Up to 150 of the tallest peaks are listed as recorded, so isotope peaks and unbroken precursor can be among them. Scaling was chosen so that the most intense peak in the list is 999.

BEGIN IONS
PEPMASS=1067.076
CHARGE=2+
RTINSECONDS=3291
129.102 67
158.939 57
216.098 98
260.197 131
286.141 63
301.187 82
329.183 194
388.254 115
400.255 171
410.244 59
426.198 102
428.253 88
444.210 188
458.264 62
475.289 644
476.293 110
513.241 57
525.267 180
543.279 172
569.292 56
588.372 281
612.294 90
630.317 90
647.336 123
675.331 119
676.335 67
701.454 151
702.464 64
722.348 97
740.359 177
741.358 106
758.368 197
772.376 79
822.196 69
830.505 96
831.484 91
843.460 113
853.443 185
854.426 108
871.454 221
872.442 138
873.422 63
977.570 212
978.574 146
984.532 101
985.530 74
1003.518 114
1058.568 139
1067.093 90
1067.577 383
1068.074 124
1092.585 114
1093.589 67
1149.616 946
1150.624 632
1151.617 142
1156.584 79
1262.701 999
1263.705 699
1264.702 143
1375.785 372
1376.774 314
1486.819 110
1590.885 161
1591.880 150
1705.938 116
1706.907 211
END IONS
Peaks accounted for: a2 (129.102), internal SQ (216.098), y2 (260.197), internal GLD (286.141), internal SQI (329.183), y3 (388.254), a5 (400.255), b5-18 (410.244), b5 (428.253), internal LDSQ (444.210), y4-17 (458.264), y4 (475.289), y4 M+1 (476.293), b6-18 (525.267), b6 (543.279), y5 (588.372), b7-18 (612.294), b7 (630.317), y6 (701.454), b8-18 (740.359), b8-18 M+1 (741.358), b8 (758.368), y7 (830.505), a9 (843.460), y15^2 (853.443), b9-17 (854.426), b9 (871.454), y8 (977.570), y8 M+1 (978.574), b10 (984.532), b10 M+1 (985.530), precursor-17^2 (1058.568), y9 (1092.585), y9 M+1 (1093.589), y10 (1149.616), y10 M+1 (1150.624), y10 M+2 (1151.617), b12 (1156.584), y11 (1262.701), y11 M+1 (1263.705), y11 M+2 (1264.702), y12 (1375.785), y13-17 (1486.819), y14 (1590.885), y14 M+1 (1591.880)
Assignment: VGTGLDSQILGDFEIISQLK (secure, 99%)
Mods: none | Source protein: Glutamyl-tRNA reductase (hemA, F0R9N9) | Protein positions: 107-126 | Protein's organism: Cellulophaga lytica | Precursor neutral mass: 2132.137 Da | Order not fixed by the main ion series: V1-L5, L19-K20

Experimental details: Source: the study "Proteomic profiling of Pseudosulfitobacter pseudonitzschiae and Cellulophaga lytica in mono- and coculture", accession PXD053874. Species in the dataset: Cellulophaga lytica and Pseudosulfitobacter pseudonitzschiae. Conditions of this sample: material: cells from agar colonies; medium: RMAR agar (1.2% agar). Proteins were cut into peptides with trypsin. Spectra were acquired by HCD fragmentation; the instrument was Orbitrap Exploris 480.